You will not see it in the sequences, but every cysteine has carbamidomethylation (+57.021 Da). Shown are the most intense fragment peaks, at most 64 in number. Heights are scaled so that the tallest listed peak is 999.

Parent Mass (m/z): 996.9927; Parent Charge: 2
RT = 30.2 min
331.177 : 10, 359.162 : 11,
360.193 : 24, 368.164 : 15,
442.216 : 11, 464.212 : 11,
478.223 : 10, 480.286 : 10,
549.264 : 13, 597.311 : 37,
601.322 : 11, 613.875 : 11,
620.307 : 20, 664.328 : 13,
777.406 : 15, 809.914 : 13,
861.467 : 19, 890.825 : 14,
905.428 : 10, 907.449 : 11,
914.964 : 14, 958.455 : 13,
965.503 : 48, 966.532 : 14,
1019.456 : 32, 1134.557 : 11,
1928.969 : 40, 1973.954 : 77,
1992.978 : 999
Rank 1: FTQTAAQLLDKDGPM(+15.99)AGGR - very likely, 90%
Precursor error: -1.3 ppm
Backbone bonds with an ion: 5 of 18
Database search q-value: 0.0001
Protein: ADP-heptose--LPS heptosyltransferase (CCNA_00390, A0A0H3C4G4)
Protein's organism: Caulobacter vibrioides
Residues whose order the peaks leave open: F1-T4, Q7-L9, D10-M15, A16-R19
Fragment ions:
| m/z | ion |
|---|---|
| 360.19 | y(4) |
| 1019.46 | y(10) |
| 478.22 | b(4) |
| 549.26 | b(5) |
| 620.31 | b(6) |
| 597.31 | y(7)-CH4SO |
| 914.96 | y(18)-NH3++ |
| 1992.98 | precursor |

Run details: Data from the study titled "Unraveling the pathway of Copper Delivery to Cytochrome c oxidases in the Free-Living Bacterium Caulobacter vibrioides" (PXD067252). Organism of origin: Caulobacter vibrioides NA1000. Sample details: strain: NA1000; material: whole cells. The proteins underwent trypsin digestion. The instrument in this experiment was timsTOF Pro.